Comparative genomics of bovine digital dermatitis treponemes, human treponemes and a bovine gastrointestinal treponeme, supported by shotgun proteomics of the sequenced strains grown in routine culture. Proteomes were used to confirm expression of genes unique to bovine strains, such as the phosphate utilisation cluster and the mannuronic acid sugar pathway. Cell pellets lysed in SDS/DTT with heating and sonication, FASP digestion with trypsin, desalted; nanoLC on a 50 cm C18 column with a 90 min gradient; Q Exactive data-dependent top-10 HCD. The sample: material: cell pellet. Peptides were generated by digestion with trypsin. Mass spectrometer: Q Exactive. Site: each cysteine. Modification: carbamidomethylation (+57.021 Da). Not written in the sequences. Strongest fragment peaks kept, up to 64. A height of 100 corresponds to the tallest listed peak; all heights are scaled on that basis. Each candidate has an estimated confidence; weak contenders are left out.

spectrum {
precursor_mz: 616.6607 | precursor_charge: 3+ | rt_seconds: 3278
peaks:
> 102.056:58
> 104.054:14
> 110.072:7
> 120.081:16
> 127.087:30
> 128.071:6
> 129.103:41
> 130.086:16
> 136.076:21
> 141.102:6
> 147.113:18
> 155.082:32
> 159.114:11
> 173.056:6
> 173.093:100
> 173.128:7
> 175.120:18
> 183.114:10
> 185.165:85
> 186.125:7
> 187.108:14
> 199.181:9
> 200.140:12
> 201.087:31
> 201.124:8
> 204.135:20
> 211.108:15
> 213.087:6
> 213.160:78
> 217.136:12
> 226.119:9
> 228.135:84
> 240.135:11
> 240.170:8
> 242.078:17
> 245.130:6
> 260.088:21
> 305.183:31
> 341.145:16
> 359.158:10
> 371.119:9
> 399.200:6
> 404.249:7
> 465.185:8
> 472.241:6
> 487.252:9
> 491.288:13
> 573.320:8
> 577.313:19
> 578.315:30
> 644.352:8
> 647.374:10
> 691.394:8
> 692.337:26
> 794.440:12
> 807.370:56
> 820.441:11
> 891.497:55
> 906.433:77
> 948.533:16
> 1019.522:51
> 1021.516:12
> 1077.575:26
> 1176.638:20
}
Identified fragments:
y1+ +K: 147.113
y2+ +G: 204.135
y3+ +T: 305.183
y4+ +V: 404.249
y5+ +S: 491.288
y6+ +S: 578.315
y7+ +L: 691.394
y8+ +E: 820.441
y9+ +K: 948.533
y10+ +E: 1077.575
y11+ +V: 1176.638
b2+ +AE: 201.087
y1-H2O+: 129.103
y1-NH3+: 130.086
y2-H2O+: 186.125
y2-NH3+: 187.108
a2+: 173.093
internal-DGS-H2O: 242.078
internal-DGS: 260.088
internal-DGSV: 359.158
imm(E): 102.056
First choice: AEDGSVLVEKELSSVTGK (confidence 99%)
Modified residues: none
Formula: C78H134N20O31
Error: +4.3 ppm
Share of listed intensity explained: 36%
Backbone bonds with an ion: 12 of 17
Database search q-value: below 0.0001
Probably mixed in: VLIVDDSALMR, charge 2, m/z 616.34; its peaks: y1+ 175.120, b2+ 213.160, y5+ 577.313, y6+ 692.337, y7+ 807.370, y8+ 906.433, y9+ 1019.522